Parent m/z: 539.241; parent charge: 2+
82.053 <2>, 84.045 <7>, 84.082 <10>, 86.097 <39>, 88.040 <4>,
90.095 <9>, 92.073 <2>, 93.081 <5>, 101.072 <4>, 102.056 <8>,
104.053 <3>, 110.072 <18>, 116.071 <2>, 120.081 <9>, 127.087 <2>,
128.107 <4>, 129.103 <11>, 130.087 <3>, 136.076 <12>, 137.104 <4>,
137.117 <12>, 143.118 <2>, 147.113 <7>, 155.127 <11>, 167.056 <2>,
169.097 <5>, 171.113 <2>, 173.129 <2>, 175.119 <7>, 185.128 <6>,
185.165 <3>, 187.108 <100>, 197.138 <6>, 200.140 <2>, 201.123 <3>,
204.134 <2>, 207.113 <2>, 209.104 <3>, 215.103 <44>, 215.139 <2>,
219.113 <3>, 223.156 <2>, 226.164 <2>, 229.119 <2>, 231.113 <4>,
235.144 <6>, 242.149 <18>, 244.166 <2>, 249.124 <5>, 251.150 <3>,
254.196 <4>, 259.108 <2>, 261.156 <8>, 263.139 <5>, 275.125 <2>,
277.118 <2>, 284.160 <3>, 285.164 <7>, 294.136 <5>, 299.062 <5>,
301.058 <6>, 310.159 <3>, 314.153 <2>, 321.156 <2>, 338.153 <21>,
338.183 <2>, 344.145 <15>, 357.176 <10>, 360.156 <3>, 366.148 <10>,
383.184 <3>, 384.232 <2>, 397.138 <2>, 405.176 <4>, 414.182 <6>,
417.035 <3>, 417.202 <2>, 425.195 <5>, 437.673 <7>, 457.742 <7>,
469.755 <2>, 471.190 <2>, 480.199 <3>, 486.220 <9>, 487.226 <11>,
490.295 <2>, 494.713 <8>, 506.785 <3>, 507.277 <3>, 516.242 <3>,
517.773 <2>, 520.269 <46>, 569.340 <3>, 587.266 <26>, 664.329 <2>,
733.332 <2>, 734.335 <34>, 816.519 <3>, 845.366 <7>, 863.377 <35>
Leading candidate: DVEFTEDGR[Label:13C(6)15N(4)]
Probability: 0.99
Modified residues: a heavy SILAC label on R9; Cleavages seen: 7 of 8; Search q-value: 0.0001; Source protein: WD repeat-containing protein 55 homolog (CG14722, Q8T088); Precursor neutral mass: 1076.467 Da
Peak assignments:
187.108,a2
215.103,b2
863.377,y7
734.335,y6
587.266,y5
242.149,y2
344.145,b3
357.176,y3
486.220,y4
120.081,imm. F
102.056,imm. E
845.366,y7-H2O
84.045,imm. E-H2O
185.128,y1
294.136,y5^2
249.124,internal-FT
88.040,a1
231.113,internal-FT-H2O
201.123,internal-VE-CO
277.118,internal-EF
229.119,internal-VE
259.108,internal-EF-H2O

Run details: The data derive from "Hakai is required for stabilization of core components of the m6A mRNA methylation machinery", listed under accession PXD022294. Species: Drosophila melanogaster. Recorded for this sample: strain: S2R+; material: cells; silac mix: Hakai knockdown (heavy) vs lacZ control knockdown (light), forward. The peptides come from proteins digested with trypsin. These are HCD spectra acquired on Q Exactive Plus.